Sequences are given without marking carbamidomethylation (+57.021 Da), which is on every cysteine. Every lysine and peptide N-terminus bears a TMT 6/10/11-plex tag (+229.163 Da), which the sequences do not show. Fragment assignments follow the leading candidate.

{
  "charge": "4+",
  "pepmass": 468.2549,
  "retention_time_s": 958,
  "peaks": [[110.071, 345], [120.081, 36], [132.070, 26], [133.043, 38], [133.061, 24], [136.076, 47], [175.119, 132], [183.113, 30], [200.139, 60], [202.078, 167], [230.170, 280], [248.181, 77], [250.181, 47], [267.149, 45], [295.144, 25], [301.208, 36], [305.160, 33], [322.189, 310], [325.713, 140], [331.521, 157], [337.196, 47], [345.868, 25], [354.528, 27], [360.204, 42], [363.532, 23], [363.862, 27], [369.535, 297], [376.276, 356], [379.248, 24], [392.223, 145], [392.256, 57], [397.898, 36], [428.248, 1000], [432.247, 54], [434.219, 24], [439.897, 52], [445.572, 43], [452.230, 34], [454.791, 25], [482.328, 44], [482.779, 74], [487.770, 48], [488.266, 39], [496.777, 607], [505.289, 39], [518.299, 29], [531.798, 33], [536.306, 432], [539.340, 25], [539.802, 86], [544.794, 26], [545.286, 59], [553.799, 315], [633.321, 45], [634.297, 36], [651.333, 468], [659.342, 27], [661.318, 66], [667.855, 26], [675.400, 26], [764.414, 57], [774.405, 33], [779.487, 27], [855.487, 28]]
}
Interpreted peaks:
| m/z | ion |
|---|---|
| 376.276 | y1 +K |
| 536.306 | y2 +C |
| 651.333 | y3 +D |
| 764.414 | y4 +I |
| 250.181 | b2^2 +LR |
| 855.487 | b6 |
| 428.248 | b6^2 |
| 496.777 | b7^2 +H |
| 331.521 | b7^3 |
| 553.799 | b8^2 +N |
| 369.535 | b8^3 |
| 667.855 | b10^2 +ID |
| 445.572 | b10^3 |
| 518.299 | y2-H2O |
| 633.321 | y3-H2O |
| 482.328 | b2-NH3 |
| 487.770 | b7-H2O^2 |
| 488.266 | b7-NH3^2 |
| 544.794 | b8-H2O^2 |
| 545.286 | b8-NH3^2 |
| 659.342 | b10-NH3^2 |
| 110.071 | imm H |
| 133.043 | imm C(cam) |
| 230.170 | tag ion |
Candidate peptides:
1. LRPGSDHNIDCK [99%]
PTMs: only the fixed ones | Elemental formula: C73[13C]8H134N22[15N]2O24S | Monoisotopic mass: 1868.9933 Da | Error: -1.5 ppm | Explained intensity: 68% | Bond coverage: 7 of 11 | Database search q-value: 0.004 | Observed mass: 1868.990 Da

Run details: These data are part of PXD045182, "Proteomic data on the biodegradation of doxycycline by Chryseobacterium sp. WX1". The sample derives from Chryseobacterium sp. P567. Sample details: strain: WX1; material: cells; time: 24 h; medium: doxycycline degradation medium. Protease: trypsin. Setup: Orbitrap Exploris 480, HCD.